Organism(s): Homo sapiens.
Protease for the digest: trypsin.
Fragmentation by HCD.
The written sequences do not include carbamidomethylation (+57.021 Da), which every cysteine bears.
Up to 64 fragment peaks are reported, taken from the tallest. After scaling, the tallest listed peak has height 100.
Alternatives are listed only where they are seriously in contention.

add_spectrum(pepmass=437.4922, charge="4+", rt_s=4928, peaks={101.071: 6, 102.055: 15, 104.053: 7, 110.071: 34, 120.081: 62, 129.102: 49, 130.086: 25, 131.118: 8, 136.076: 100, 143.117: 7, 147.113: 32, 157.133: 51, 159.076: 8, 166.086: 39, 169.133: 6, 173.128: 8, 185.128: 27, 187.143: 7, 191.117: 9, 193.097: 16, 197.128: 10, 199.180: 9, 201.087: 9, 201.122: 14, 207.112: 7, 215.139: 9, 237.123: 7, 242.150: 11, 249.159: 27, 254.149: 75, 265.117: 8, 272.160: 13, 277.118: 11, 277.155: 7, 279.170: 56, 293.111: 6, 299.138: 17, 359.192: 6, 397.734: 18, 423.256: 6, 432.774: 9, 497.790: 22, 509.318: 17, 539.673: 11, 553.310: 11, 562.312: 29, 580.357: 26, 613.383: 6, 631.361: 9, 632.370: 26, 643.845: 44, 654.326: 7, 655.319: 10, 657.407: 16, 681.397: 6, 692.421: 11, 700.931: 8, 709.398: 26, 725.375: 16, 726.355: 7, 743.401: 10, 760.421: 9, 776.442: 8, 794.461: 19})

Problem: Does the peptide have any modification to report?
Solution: The answer is no.

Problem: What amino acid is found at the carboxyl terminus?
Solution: That is lysine (K).

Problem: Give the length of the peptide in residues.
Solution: 15 residues long.

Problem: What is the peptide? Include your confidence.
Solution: {"ALLYYESIHGRPVTK": "99%"}

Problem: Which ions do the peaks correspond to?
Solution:
y1+	147.11
y6+	657.41
y7+	794.46
y7++	397.73
y9++	497.79
y10++	562.31
y11++	643.85
y12++	725.38
b2+	185.13
y1-H2O+	129.10
y1-NH3+	130.09
y10-H2O++	553.31
a2+	157.13
imm(E)	102.06
imm(H)	110.07
imm(Y)	136.08

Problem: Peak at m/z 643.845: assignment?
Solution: m/z 643.845 is assigned as y11++, that is, the last 11 residues (YESIHGRPVTK), charge 2+.